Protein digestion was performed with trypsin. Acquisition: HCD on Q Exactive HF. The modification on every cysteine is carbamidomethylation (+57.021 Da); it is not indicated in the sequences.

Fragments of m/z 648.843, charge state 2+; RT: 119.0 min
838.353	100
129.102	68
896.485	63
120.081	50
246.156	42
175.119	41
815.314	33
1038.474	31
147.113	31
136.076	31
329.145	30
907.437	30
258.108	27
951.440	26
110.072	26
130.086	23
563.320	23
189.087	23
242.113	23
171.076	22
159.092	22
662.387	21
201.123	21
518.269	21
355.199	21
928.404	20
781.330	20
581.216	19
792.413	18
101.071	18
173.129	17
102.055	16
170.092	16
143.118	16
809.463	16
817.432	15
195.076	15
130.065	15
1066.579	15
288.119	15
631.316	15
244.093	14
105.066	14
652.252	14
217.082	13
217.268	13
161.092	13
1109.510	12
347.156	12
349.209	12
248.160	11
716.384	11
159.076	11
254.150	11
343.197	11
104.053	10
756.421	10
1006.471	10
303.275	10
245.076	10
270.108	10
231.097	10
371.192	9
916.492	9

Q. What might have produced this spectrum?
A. ETGISFVTSVTR
Posterior probability: 99%

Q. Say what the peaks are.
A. 102.06 a1 | 120.08 F immonium | 175.12 y1 | 231.10 b2 | 270.11 b3-H2O | 288.12 b3 | 563.32 y5 | 662.39 y6 | 792.41 y7-NH3 | 809.46 y7 | 896.49 y8 | 1066.58 y10

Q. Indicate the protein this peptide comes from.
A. Dedicator of cytokinesis protein 3 (DOCK3, Q8IZD9), residues 1184 to 1195.

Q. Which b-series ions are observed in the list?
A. b2 and b3.

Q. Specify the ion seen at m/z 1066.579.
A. The signal at m/z 1066.579 corresponds to y10, namely the last 10 residues (GISFVTSVTR), charge 1+.

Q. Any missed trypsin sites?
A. No missed cleavages.